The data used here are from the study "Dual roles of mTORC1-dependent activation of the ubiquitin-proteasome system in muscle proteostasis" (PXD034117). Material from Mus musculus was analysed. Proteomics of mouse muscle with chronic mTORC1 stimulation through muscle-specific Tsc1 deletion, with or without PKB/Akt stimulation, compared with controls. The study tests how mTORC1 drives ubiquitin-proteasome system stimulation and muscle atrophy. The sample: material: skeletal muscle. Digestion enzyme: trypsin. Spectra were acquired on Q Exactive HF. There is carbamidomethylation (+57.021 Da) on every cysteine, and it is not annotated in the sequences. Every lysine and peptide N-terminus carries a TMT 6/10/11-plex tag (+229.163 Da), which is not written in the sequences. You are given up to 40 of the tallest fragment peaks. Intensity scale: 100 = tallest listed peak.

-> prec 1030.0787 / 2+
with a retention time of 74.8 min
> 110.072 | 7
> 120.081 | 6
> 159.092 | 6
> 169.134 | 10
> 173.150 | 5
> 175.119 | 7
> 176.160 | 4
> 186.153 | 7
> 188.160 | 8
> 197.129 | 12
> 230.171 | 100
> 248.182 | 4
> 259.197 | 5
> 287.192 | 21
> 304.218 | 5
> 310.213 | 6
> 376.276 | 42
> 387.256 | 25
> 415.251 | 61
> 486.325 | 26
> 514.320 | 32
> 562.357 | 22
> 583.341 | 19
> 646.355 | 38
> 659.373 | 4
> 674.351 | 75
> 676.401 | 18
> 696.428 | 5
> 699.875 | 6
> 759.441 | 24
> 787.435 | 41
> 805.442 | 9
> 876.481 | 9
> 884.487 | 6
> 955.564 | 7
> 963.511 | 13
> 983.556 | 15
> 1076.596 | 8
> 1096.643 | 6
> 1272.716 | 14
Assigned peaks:
159.092	imm. W
169.134	internal PV-28
197.129	internal PV
230.171	intact tag
259.197	a(1)
287.192	b(1)
310.213	internal LPV
376.276	y(1)
387.256	a(2)
415.251	b(2)
486.325	a(3)
514.320	b(3)
562.357	y(2)
646.355	a(4)
659.373	y(3)-17
674.351	b(4)
676.401	y(3)
759.441	a(5)
787.435	b(5)
805.442	y(4)
876.481	y(5)
884.487	b(6)
955.564	a(7)
963.511	y(6)
983.556	b(7)
1076.596	y(7)
1096.643	b(8)
1272.716	y(9)
Likeliest peptide: GQVCLPVISAENWK
Estimated confidence: 99%
Formula: C87[13C]8H153N21[15N]2O25S | Mass error: +4.4 ppm | Matched intensity: 89% | Bond coverage: 13 of 13 | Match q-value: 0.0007 | Source protein: Ubiquitin-conjugating enzyme E2 L3 (Ube2l3, P68037) | Protein's organism: Mus musculus | Residues whose order the peaks leave open: none